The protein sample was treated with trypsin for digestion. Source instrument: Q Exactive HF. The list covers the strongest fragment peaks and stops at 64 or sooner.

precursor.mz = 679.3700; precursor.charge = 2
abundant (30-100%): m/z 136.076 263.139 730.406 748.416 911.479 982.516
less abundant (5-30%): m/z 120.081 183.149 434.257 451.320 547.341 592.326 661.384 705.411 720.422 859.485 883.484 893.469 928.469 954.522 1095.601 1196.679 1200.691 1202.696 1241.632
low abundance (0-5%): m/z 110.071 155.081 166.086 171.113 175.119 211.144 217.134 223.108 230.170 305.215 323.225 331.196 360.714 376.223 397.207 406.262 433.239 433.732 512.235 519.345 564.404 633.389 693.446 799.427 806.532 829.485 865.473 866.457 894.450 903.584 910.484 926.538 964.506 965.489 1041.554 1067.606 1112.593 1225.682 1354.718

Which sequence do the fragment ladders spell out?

Precursor: m/z 679.3700; charge: 2+; neutral mass: 1356.725 Da.

From a start of water plus a proton (19.018), the y ions read from the C-terminal end:
y1 166.086: +147.068 = F
y2 263.139: +97.053 = P
y3 376.223: +113.084 = L/I
Taking the last y ion from MH+ leaves 981.51 = residues not identified by this step

Beginning at a proton (1.007), read the b ions from the N-terminus:
b1 434.257: +433.250 = E with the terminal +304.21
b2 547.341: +113.084 = L/I
b3 661.384: +114.043 = N
b4 748.416: +87.032 = S
b5 911.479: +163.063 = Y
b6 982.516: +71.037 = A
b7 1095.601: +113.085 = L/I
Going from the last b ion to the whole peptide (MH+ minus water): 244.12 = a gap, perhaps F + P, or L/I + M

Answer: the peptide is (tmtpro)-ELNSYAIPF, with calculated mass 1356.725 Da. The ladders do not distinguish L from I.

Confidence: very high
Fragment assignments: 120.08 = F immonium, 136.08 = Y immonium, 166.09 = y1, 183.15 = int. IP-CO, 211.14 = int. IP, 263.14 = y2, 305.22 = whole tag, 376.22 = y3, 406.26 = a1, 434.26 = b1, 519.35 = a2, 547.34 = b2, 633.39 = a3, 661.38 = b3, 720.42 = a4, 730.41 = b4-H2O, 748.42 = b4, 883.48 = a5, 893.47 = b5-H2O, 894.45 = b5-NH3, 911.48 = b5, 954.52 = a6, 964.51 = b6-H2O, 965.49 = b6-NH3, 982.52 = b6, 1067.61 = a7, 1095.60 = b7